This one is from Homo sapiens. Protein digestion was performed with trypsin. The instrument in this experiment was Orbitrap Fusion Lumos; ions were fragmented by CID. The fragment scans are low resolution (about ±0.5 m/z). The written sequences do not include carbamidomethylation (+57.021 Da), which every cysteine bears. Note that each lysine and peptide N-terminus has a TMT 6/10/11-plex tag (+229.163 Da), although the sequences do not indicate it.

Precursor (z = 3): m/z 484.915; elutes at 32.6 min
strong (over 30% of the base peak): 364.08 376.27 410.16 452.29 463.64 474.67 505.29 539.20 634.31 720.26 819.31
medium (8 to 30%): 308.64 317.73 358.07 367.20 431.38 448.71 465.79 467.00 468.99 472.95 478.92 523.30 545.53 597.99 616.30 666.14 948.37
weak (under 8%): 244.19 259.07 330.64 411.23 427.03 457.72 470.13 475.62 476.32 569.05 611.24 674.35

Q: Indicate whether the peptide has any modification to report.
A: None to report.

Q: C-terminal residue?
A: Lysine, written K.

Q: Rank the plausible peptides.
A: DMDEVEEK (0.99)

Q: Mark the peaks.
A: 317.73 [y3++] | 367.20 [y4++] | 376.27 [y1] | 410.16 [b5++] | 465.79 [b6-H2O++] | 474.67 [b6++] | 476.32 [b2] | 478.92 [precursor-H2O+++] | 505.29 [y2] | 539.20 [b7++] | 616.30 [y3-H2O] | 634.31 [y3] | 720.26 [b4] | 819.31 [b5] | 948.37 [b6]